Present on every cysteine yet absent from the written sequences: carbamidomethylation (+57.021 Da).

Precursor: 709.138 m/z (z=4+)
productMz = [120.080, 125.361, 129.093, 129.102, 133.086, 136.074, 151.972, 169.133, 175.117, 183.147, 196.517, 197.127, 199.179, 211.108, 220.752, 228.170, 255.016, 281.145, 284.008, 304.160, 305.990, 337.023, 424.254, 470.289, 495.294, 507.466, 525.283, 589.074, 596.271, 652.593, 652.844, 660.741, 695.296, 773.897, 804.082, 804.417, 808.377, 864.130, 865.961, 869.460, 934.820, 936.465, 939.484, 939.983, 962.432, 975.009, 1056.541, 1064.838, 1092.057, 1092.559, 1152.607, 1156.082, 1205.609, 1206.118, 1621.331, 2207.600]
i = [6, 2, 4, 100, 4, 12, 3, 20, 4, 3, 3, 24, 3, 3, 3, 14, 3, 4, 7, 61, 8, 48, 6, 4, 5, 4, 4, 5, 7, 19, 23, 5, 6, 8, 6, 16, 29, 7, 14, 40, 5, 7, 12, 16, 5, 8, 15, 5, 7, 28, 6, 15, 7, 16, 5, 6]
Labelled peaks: y1 +R 175.117, y2 +E 304.160, y5 +EFD 695.296, y6 +I 808.377, y7 +K 936.465, y8^2 +L 525.283, y14^2 865.961, y15^2 +F 939.484, y16^2 +A 975.009, y17^2 +Y 1056.541, y18^2 +A 1092.057, y19^2 +Q 1156.082, y20^2 +V 1205.609, y20^3 804.082, y22^3 +PV 869.460, b2 +KV 228.170, internal-PVVQ 424.254, Imm-F 120.080, Imm-Y 136.074, y20^3 isotope 804.417, y15^2 isotope 939.983, y20^2 isotope 1206.118
Hits: {"KVPVVQAYAFGKYLGYLKIEFDER": "near certain, 99%"}
Elemental formula: C136H205N31O35
Share of listed intensity explained: 46%
Cleavages seen: 14 of 23
Protein match: 5'-nucleotidase (NT5E, P21589)
Residues: 274-297
Organism: Homo sapiens
Stretches of unproven order: K1-V2, P3-V4, G11-Y16, E20-D22

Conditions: Material from Homo sapiens was analysed. Proteins were subjected to digestion with trypsin. The method of fragmentation was HCD.